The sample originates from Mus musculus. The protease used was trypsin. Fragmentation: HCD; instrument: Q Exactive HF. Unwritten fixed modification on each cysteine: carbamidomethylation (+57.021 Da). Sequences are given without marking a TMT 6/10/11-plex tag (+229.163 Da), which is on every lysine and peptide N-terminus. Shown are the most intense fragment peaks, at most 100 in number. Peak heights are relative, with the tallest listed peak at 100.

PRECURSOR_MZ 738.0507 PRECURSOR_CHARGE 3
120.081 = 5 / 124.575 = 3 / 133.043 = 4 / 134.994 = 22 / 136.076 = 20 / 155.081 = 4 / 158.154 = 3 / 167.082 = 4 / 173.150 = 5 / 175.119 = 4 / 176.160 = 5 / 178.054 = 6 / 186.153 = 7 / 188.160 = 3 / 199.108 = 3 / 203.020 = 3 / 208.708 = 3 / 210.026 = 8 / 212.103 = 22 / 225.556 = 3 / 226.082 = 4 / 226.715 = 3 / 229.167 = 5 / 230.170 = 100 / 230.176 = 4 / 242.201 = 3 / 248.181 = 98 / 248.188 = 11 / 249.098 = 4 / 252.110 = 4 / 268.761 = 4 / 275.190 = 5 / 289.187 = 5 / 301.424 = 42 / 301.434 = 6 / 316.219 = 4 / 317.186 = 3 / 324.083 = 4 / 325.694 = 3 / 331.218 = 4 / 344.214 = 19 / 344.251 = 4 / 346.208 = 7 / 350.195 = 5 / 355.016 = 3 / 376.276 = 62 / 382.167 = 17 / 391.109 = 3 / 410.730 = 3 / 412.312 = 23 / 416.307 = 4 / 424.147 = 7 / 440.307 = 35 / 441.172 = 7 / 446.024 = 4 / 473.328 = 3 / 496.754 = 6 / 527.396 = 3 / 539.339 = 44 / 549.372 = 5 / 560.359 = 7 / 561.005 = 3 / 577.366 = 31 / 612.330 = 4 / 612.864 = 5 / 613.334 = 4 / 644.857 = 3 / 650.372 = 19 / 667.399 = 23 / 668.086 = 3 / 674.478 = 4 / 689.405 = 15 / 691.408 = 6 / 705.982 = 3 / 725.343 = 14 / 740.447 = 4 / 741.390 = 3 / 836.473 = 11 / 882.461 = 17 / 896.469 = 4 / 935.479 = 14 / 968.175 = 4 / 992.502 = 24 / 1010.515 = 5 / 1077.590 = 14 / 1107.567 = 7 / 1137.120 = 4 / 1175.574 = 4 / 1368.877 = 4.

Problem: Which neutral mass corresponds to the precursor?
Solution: 2211.130 Da, i.e. (m/z − 1.00728) × 3.

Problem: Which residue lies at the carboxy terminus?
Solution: That is lysine (K).

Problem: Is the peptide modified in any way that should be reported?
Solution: None.

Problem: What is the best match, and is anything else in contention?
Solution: PLHNEDGLPNNDQYK
Probability: 0.99
Alternative assignments: nothing close

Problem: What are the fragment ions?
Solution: imm. Y = 136.076 | whole tag = 230.170 | b3 2+ = 289.187 | b4 2+ = 346.208 | y1 = 376.276 | b5 2+ = 410.730 | a2 = 412.312 | b2 = 440.307 | int(PNND) = 441.172 | b7 2+ = 496.754 | y2 = 539.339 | a3 = 549.372 | b3 = 577.366 | y3-NH3 = 650.372 | y3 = 667.399 | b4 = 691.408 | y5 = 896.469 | b6 = 935.479 | b7 = 992.502 | y6 = 1010.515 | y7 = 1107.567

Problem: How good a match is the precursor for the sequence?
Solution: Theory gives m/z 738.0515; the error is then -1.0 ppm.